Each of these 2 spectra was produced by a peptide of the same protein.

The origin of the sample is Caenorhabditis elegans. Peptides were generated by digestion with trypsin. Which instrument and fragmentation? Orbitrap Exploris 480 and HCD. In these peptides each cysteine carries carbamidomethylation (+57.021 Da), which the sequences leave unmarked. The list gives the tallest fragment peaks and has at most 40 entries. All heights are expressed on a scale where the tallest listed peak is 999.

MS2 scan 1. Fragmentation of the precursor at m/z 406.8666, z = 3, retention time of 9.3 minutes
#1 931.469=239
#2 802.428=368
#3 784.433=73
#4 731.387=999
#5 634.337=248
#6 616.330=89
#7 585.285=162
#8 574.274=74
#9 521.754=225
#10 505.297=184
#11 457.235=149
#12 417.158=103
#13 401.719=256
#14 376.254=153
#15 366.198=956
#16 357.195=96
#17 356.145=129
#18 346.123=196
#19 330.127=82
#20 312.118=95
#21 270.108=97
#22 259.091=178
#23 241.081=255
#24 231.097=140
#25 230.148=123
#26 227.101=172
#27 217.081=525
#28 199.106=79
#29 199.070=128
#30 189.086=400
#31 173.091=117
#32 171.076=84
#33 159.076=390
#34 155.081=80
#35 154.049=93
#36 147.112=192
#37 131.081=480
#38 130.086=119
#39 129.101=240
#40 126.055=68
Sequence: ASEEAPEETKK
Confidence: 99%
Identified fragments: {"y1": 147.112, "y3": 376.254, "y4": 505.297, "y5": 634.337, "y6": 731.387, "y6++": 366.198, "y7": 802.428, "y7++": 401.719, "y8": 931.469, "y10++": 574.274, "b2": 159.076, "b4": 417.158, "y1-H2O": 129.101, "y1-NH3": 130.086, "y5-H2O": 616.330, "y6-H2O++": 357.195, "y8-H2O++": 457.235, "y9-H2O++": 521.754, "b3-H2O": 270.108, "a2": 131.081, "int SE-CO": 189.086, "int SE-H2O": 199.070, "int PE-CO": 199.106, "int SE": 217.081, "int PE": 227.101, "int TK": 230.148, "int ET": 231.097, "int EE-H2O": 241.081, "int EE": 259.091, "int EEA-H2O": 312.118, "int EEA": 330.127, "int SEE": 346.123, "int PEE": 356.145, "int PEETK": 585.285}

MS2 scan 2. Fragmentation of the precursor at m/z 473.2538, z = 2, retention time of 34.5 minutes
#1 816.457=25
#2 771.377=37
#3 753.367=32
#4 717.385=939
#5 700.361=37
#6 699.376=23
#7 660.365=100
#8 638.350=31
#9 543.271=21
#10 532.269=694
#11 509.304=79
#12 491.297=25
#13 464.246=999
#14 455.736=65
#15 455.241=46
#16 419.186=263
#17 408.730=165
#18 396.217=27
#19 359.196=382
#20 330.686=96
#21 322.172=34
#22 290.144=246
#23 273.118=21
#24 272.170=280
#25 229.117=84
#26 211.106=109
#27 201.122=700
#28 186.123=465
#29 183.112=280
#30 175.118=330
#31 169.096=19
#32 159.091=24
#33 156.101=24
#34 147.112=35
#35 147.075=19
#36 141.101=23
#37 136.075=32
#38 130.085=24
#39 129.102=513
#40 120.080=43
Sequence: EVGKLEDR
Confidence: 99%
Identified fragments: {"y1": 175.118, "y2": 290.144, "y3": 419.186, "y4": 532.269, "y5": 660.365, "y5++": 330.686, "y6": 717.385, "y6++": 359.196, "y7": 816.457, "y7++": 408.730, "b2": 229.117, "b7": 771.377, "y2-NH3": 273.118, "y5-NH3++": 322.172, "y6-H2O": 699.376, "y6-NH3": 700.361, "b2-H2O": 211.106, "b4-H2O": 396.217, "b5-H2O": 509.304, "b6-H2O": 638.350, "b7-H2O": 753.367, "a2": 201.122, "prec-H2O++": 464.246, "int GK": 186.123}

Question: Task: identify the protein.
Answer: Tetratricopeptide SHNi-TPR domain-containing protein (nasp-2, O17687).

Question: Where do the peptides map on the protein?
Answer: EVGKLEDR (191-198), ASEEAPEETKK (543-553).

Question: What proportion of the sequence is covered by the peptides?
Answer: 3%, that is 19 of 582 residues.